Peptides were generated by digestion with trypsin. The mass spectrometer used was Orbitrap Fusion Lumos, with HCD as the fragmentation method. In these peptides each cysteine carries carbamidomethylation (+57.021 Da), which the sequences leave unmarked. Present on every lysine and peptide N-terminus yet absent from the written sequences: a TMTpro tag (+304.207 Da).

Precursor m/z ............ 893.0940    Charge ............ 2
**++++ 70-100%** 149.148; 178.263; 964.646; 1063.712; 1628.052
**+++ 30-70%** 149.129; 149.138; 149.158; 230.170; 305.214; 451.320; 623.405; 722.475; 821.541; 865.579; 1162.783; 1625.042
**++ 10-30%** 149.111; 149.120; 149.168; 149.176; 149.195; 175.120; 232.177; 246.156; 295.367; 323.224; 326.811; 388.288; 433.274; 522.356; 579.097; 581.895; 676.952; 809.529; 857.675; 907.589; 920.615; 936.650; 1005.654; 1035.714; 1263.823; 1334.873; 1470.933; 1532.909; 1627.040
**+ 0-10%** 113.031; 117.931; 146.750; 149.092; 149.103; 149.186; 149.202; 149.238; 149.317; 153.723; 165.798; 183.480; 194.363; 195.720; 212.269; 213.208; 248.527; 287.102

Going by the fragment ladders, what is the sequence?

The precursor ion (m/z 893.0940, charge 2+) has a neutral mass of 1784.173 Da.

y series, reading in from the C-terminus, initial value water plus a proton (19.018):
y1 451.320: +432.302 = K(+304.21)
y2 522.356: +71.036 = A
y3 623.405: +101.049 = T
y4 722.475: +99.070 = V
y5 821.541: +99.066 = V
y6 920.615: +99.074 = V
From the end of the y ladder to the whole peptide (MH+): 864.57 = a gap that may be K(+304.21) + Q, after taking off the terminal +304.21 (this step gives no order)

The b-ion series, read from the N-terminus, with a start of 1.007 (one proton):
b1 433.274: +432.267 = Q with the terminal +304.21
b2 865.579: +432.305 = K(+304.21)
b3 964.646: +99.067 = V
b4 1063.712: +99.066 = V
b5 1162.783: +99.071 = V
b6 1263.823: +101.040 = T
b7 1334.873: +71.050 = A
From the last b ion to the whole peptide (MH+ - H2O): 432.30 = K(+304.21)

The peptide matched here is QKVVVTAK; its mass is calculated as 1784.171 Da.

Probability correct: 99%
Fragment annotation: {"1063.712": "b4", "964.646": "b3", "1162.783": "b5", "865.579": "b2", "623.405": "y3", "451.320": "y1", "305.214": "whole tag", "722.475": "y4", "821.541": "y5", "1263.823": "b6", "433.274": "b1", "581.895": "b5^2", "522.356": "y2", "1334.873": "b7", "936.650": "a3", "920.615": "y6", "1035.714": "a4", "676.952": "y7^2"}